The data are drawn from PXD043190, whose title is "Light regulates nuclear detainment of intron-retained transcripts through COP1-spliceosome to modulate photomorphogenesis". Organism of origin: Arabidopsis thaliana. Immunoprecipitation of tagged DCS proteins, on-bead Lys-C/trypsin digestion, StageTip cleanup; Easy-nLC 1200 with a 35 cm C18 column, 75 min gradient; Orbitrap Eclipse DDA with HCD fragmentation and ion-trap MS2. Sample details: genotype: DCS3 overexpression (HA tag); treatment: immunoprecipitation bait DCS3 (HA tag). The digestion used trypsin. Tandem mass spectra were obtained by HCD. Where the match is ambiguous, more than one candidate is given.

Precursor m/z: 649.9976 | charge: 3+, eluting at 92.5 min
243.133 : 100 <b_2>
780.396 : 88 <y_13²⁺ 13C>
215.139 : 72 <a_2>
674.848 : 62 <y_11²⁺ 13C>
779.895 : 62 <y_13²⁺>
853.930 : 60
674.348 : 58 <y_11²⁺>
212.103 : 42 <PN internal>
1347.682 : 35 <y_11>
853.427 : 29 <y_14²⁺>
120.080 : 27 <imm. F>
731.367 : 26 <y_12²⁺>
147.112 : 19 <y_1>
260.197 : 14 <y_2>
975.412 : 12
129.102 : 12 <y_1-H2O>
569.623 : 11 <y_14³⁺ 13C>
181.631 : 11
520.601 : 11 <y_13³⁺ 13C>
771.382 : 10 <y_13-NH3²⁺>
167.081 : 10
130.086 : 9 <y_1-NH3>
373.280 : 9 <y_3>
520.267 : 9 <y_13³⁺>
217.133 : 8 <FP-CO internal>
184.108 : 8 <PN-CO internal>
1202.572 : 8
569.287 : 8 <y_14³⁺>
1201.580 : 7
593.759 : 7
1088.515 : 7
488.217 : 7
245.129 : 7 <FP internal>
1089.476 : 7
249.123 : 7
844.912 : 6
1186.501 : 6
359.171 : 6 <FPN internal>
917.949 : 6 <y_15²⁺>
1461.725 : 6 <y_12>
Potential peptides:
#1 IEFPNPNEESRFDILK - 0.99
PTMs: none; Monoisotopic mass: 1946.9738 Da; Precursor mass error: -1.4 ppm; Intensity explained: 83%; Neutral mass: 1946.971 Da; Order not shown by the fragments: P6-D13